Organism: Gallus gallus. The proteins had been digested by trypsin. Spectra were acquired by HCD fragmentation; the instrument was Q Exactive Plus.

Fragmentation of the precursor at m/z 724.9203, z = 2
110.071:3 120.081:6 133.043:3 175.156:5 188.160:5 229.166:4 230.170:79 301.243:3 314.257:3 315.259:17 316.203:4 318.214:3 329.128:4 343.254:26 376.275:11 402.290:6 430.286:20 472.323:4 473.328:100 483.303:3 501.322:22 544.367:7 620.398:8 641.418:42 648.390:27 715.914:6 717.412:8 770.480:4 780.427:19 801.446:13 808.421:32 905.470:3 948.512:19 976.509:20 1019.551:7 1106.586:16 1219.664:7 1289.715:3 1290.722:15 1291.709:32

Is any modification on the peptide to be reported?
Yes, the peptide has a TMT 6/10/11-plex tag on the N-terminus, carbamidomethylation on C5 and a TMT 6/10/11-plex tag on K9.

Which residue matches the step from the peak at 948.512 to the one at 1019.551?
Difference 71.039, in line with alanine (A) (residue mass 71.037).

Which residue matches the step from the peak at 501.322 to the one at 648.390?
Peak-to-peak difference 147.068; matches phenylalanine (F), residue mass 147.068.

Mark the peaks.
473.33,y2
230.17,tag ion
641.42,y4
808.42,b5
648.39,b4
343.25,b1
501.32,b3
430.29,b2
976.51,b7
780.43,a5
948.51,y6
315.26,a1
1106.59,y8
801.45,y5
376.28,y1
620.40,a4
1019.55,y7
544.37,y3
715.91,p-H2O^2
120.08,imm. F
402.29,a2
329.13,internal C[Carbamidomethyl]PA
905.47,b6
133.04,imm. C(cam)

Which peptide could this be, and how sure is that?
[TMT6plex]-LSAFC[Carbamidomethyl]PAPK[TMT6plex] 99%

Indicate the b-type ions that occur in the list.
b1, b2, b3, b4, b5, b6 and b7.

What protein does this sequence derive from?
Pyrroline-5-carboxylate reductase (PYCR1, A0A1D5PKK0), residues 108 to 116.

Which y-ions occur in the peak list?
y1, y2, y3, y4, y5, y6, y7 and y8.